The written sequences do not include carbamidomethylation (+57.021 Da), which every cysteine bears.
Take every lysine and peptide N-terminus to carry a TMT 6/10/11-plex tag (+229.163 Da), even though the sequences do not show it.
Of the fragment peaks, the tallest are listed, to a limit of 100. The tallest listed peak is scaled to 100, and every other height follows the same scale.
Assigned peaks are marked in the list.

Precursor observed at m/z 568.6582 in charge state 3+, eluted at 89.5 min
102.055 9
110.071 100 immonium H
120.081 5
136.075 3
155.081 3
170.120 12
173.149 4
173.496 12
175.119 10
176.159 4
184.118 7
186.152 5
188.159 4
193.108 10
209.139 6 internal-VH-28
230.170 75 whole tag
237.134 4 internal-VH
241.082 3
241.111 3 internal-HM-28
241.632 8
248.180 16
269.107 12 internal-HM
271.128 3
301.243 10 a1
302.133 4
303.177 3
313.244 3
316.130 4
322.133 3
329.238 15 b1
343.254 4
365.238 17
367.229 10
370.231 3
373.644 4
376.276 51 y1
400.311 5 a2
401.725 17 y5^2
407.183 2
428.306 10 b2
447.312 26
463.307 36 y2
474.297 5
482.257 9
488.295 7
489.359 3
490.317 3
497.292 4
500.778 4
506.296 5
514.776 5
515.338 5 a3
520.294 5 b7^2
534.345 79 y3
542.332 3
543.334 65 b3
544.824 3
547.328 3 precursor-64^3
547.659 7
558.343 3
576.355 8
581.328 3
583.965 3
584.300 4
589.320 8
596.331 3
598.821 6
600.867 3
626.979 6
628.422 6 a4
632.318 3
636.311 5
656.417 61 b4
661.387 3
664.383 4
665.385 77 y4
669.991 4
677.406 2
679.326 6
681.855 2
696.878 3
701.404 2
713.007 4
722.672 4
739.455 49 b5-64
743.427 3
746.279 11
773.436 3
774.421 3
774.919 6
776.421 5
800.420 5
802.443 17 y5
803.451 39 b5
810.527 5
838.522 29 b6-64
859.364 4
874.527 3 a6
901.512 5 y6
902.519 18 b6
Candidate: VVDLM[Oxidation]VHMASK (confidence 0.99)
Formula: C69[13C]8H132N16[15N]2O20S2; Theoretical neutral mass: 1702.9516 Da; Share of listed intensity explained: 67%; Bond coverage: 10 of 10; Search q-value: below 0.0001; Precursor neutral mass: 1702.953 Da

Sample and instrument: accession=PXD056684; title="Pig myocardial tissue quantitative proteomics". Sample from Sus scrofa domesticus. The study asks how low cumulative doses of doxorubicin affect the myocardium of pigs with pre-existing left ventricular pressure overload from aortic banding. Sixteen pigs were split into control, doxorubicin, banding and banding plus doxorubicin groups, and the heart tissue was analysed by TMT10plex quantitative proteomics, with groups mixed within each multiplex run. The sample: strain: Large White; material: myocardial tissue. The protease used was trypsin. MS2 spectra: HCD, acquired on Orbitrap Fusion.